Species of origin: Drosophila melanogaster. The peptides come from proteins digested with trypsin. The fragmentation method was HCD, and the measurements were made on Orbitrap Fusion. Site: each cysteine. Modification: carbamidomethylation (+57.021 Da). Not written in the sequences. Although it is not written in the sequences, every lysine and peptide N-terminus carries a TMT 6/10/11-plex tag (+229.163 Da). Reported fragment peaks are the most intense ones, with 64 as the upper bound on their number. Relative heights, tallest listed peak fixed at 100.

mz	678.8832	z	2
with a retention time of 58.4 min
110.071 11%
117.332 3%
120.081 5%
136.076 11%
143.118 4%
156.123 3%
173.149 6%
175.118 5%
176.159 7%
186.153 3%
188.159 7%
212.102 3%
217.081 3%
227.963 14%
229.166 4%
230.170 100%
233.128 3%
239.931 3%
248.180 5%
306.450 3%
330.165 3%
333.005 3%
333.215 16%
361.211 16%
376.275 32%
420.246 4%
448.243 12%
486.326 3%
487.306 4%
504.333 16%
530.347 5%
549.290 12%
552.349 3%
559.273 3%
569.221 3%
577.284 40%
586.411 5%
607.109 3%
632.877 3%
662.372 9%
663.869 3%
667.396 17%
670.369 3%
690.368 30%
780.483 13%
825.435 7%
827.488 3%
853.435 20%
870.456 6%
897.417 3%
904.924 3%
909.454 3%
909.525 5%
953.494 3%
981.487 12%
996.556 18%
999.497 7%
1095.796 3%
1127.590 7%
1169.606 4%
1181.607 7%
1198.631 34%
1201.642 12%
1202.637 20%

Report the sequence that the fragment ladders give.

With m/z 678.8832 and charge 2+, the precursor has a neutral mass of 1355.752 Da.

The y-ion series, read from the C-terminus, with a start of 19.018 (water plus a proton):
y1 376.275: +357.257 = K(+229.16)
y2 504.333: +128.058 = Q
y3 667.396: +163.063 = Y
y4 780.483: +113.087 = L/I
y5 909.525: +129.042 = E
y6 996.556: +87.031 = S
Last y ion to MH+: 360.20 = M with the terminal +229.16

b ions, from the N-terminus, starting at a proton (1.007):
b1 361.211: +360.204 = M with the terminal +229.16
b2 448.243: +87.032 = S
b3 577.284: +129.041 = E
b4 690.368: +113.084 = L/I
b5 853.435: +163.067 = Y
b6 981.487: +128.052 = Q
The whole peptide (MH+ - H2O) lies 357.26 above the last b ion, matching K(+229.16)

The matching sequence is MSELYQK, which has a calculated mass of 1355.752 Da. Caveat: nothing in these steps tells L from I.

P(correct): 0.99
Peak annotations:
- imm Y, 136.076
- internal SE, 217.081
- whole tag, 230.170
- internal SEL, 330.165
- a1, 333.215
- b1, 361.211
- y1, 376.275
- a2, 420.246
- b2, 448.243
- y2-H2O, 486.326
- y2-NH3, 487.306
- y2, 504.333
- a3, 549.290
- b3-H2O, 559.273
- b3, 577.284
- a4, 662.372
- y3, 667.396
- precursor-NH3++, 670.369
- b4, 690.368
- y4, 780.483
- a5, 825.435
- b5, 853.435
- y5, 909.525
- a6, 953.494
- b6, 981.487
- y6, 996.556